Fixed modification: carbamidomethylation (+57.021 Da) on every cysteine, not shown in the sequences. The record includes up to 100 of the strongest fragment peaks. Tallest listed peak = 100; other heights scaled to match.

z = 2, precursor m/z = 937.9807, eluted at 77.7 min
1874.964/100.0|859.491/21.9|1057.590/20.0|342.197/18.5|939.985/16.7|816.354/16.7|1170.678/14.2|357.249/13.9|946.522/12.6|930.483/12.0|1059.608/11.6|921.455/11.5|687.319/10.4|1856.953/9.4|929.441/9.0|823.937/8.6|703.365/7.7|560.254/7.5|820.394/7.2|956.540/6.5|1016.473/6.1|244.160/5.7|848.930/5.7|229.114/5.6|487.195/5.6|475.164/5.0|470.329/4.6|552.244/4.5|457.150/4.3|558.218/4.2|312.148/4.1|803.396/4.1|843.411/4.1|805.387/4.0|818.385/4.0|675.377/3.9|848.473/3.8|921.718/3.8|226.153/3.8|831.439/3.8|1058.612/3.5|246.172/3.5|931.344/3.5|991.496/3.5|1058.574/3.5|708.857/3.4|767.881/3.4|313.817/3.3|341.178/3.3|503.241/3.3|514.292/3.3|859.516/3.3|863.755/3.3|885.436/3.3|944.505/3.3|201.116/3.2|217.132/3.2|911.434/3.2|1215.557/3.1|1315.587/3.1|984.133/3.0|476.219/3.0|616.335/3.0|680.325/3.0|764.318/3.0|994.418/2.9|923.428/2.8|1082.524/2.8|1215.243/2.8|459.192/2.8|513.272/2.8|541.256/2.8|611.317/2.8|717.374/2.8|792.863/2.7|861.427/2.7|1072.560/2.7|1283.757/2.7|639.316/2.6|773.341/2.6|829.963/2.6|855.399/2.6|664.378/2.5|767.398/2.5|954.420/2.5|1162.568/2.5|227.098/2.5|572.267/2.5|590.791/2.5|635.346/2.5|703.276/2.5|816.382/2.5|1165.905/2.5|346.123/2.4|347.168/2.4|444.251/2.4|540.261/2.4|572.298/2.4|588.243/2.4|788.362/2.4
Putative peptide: DLITDEELSPEYIIPK
Chance of being right: 99%
Could also be: none found
PTMs: none
Molecular formula: C85H135N17O30
Bonds covered: 8 of 15
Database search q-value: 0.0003
Precursor neutral mass: 1873.947 Da
Specificity: one end was not made by the enzyme
Residues whose order the peaks leave open: D1-L2, T4-E6, P10-Y12, I14-K16
Fragment matches:
mz,ion
226.153,y2-H2O
229.114,b2
342.197,b3
346.123,int(TDE)
357.249,y3
470.329,y4
475.164,int(TDEE)
540.261,b5-H2O
616.335,int(PEYII)
687.319,b6
767.398,y13 2+
788.362,a7
816.354,b7
823.937,y14 2+
859.491,y7
911.434,b8-H2O
929.441,b8
946.522,y8
1016.473,b9
1059.608,y9
1874.964,prec

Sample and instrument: Digestion was done with trypsin.